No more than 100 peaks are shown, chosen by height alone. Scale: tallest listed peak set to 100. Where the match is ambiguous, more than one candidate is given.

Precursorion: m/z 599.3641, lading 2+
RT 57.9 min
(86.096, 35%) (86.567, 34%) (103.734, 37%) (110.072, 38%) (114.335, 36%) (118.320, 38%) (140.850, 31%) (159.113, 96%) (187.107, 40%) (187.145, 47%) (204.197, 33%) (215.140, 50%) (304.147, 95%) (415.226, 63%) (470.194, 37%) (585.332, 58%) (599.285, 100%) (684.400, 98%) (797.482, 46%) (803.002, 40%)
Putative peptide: SVTLLVK[Acetyl]GPNK
Certainty: 98%
Modified residues: acetylation on K7
Formula: C54H96N14O16
Intensity explained: 51%
Bond coverage: 5 of 10
Observed mass: 1196.714 Da
Residues the ladder does not order: S1-V2, T3-L4, G8-K11
Peak assignments:
- 415.226: y4
- 585.332: y5 +K[Acetyl]
- 684.400: y6 +V
- 797.482: y7 +L
- 187.107: b2 +SV
- 159.113: a2
- 187.145: int. TL-CO
- 215.140: int. TL
- 86.096: imm. L/I

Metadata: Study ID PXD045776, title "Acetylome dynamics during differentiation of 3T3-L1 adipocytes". The sample was obtained from Mus musculus. The study follows how protein lysine acetylation changes during differentiation of mouse 3T3-L1 preadipocytes into mature adipocytes. Cells were sampled at the start of differentiation (day 0), an intermediate stage (day 5) and a terminal stage (day 10) in triplicate, and acetylated peptides were enriched and quantified label-free. Proteins were proteolysed with trypsin. Instrument of acquisition: Q Exactive HF.